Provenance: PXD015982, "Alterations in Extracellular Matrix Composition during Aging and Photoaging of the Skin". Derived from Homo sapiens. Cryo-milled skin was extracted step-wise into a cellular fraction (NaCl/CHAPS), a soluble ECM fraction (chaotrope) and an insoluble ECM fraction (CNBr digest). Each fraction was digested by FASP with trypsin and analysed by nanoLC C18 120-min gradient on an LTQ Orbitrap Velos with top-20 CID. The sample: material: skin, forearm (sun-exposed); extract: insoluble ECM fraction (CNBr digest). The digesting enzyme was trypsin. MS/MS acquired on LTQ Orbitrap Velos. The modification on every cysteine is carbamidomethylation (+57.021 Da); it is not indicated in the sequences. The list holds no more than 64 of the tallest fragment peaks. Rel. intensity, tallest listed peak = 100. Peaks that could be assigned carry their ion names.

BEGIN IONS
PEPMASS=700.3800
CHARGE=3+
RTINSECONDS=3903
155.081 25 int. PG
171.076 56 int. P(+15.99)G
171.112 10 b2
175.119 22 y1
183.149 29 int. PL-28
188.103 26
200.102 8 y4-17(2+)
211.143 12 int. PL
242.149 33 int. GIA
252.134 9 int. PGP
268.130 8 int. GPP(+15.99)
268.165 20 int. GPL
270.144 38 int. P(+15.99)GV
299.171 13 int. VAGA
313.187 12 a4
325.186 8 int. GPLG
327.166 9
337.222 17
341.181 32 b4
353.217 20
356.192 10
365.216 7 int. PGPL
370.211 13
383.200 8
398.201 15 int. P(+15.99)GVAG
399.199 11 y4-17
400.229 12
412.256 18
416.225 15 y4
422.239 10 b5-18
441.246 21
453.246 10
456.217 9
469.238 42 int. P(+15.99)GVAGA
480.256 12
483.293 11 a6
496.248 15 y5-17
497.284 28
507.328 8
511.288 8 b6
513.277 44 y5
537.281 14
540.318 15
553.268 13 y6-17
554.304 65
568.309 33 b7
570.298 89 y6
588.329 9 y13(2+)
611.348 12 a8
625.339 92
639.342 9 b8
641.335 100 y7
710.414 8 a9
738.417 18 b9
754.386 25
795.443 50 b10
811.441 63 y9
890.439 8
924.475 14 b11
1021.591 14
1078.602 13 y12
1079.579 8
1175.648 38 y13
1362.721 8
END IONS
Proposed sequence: GLP(+15.99)GVAGAVGEPGPLGIAGPP(+15.99)GAR
Conf.: moderate, 70%
Next best: nothing close